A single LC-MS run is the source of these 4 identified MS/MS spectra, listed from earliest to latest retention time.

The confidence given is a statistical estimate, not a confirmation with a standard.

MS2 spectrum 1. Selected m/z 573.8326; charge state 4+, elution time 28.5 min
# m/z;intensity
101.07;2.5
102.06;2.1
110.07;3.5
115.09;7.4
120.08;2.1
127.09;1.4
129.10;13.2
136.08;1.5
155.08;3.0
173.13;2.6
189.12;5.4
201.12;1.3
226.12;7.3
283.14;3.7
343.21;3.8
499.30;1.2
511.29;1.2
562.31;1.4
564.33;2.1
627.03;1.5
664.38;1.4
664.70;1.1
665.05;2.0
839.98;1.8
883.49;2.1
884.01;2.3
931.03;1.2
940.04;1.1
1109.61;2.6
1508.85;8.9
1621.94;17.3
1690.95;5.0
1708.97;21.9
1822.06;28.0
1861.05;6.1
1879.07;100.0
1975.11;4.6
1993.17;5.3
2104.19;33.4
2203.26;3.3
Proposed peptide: APRKGKEKKEEQVISLGPQVA
Certainty: fairly confident, 90%
Marked peaks:
101.07 immonium Q
102.06 immonium E
127.09 GP-CO internal
155.08 GP internal
173.13 IS-CO internal
189.12 y2
201.12 IS internal
226.12 PQ internal
283.14 GPQ internal
627.03 b17+++
883.49 y16-NH3++
931.03 b17-H2O++
940.04 b17++
1508.85 b13
1621.94 b14
1690.95 b15-H2O
1708.97 b15
1822.06 b16
1861.05 b17-H2O
1879.07 b17
2104.19 b19
2203.26 b20

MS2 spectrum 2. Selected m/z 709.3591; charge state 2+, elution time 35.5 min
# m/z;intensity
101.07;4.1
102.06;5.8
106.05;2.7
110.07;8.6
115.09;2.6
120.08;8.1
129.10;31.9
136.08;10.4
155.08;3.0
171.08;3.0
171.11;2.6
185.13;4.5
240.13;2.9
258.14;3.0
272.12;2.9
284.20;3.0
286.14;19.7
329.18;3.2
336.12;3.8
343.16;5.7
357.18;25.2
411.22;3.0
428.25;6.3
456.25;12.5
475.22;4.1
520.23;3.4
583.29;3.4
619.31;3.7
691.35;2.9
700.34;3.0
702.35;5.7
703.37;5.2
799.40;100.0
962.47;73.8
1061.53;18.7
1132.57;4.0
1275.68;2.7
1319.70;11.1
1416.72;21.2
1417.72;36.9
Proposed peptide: GDIAVYPSGNARPT
Certainty: fairly confident, 90%
Marked peaks:
102.06 y1-H2O
136.08 immonium Y
171.11 AV internal
185.13 IA internal
258.14 a3
284.20 IAV internal
286.14 b3
329.18 a4
357.18 b4
428.25 a5
456.25 b5
619.31 b6
702.35 y7
799.40 y8
962.47 y9
1061.53 y10
1132.57 y11

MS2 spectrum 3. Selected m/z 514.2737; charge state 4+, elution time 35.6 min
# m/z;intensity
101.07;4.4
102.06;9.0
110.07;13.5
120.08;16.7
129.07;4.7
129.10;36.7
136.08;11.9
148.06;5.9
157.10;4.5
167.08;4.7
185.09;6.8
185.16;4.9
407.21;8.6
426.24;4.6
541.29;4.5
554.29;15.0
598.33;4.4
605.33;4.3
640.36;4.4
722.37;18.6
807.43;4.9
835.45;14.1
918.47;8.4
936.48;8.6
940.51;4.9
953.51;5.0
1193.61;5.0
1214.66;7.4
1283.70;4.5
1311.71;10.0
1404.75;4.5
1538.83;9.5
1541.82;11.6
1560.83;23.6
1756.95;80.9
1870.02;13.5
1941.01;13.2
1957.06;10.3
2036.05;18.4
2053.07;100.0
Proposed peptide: [+42.0106]-AHRFPALTQEQKKELSE
Certainty: fairly confident, 90%
Marked peaks:
101.07 immonium Q
102.06 immonium E
110.07 immonium H
120.08 immonium F
148.06 y1
407.21 b3
554.29 b4
722.37 b6
835.45 b7
1193.61 b10
1560.83 b13-NH3
1941.01 y16

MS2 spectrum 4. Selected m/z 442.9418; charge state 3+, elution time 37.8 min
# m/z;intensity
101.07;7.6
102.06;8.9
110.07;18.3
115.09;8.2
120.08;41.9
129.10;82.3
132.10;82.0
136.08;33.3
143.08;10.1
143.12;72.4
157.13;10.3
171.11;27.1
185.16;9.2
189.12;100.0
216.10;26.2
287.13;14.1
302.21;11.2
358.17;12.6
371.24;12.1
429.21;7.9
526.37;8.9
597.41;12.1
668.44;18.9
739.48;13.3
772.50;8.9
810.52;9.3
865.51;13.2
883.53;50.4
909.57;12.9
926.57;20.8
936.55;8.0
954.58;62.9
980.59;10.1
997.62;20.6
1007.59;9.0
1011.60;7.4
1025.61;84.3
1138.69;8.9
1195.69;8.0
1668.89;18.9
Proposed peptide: GKKLVAASQAALGL
Certainty: confident, 98%
Marked peaks:
115.09 AA-CO internal
132.10 y1
143.08 AA internal
171.11 y2-H2O
189.12 y2
216.10 SQ internal
287.13 ASQ internal
302.21 y3
358.17 AASQ internal
526.37 b5
597.41 b6
668.44 b7
883.53 b9
926.57 a10
936.55 b10-H2O
954.58 b10
997.62 a11
1007.59 b11-H2O
1025.61 b11
1138.69 b12

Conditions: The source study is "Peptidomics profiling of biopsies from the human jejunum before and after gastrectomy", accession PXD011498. The sample derives from Homo sapiens. Biopsies were homogenised in 6 M guanidine HCl, proteins were precipitated with 80% acetonitrile, and peptides were cleaned by HLB micro-elution SPE, then reduced and alkylated. Nano/normal-flow LC-MS/MS ran on a Q Exactive Plus with data-dependent acquisition; peptides were identified in Peaks. Sample conditions: material: jejunum biopsy tissue; extract: peptides, guanidine HCl homogenate, acetonitrile precipitation, HLB solid phase extraction, reduced and alkylated. Note that the peptides were measured with no protease digestion.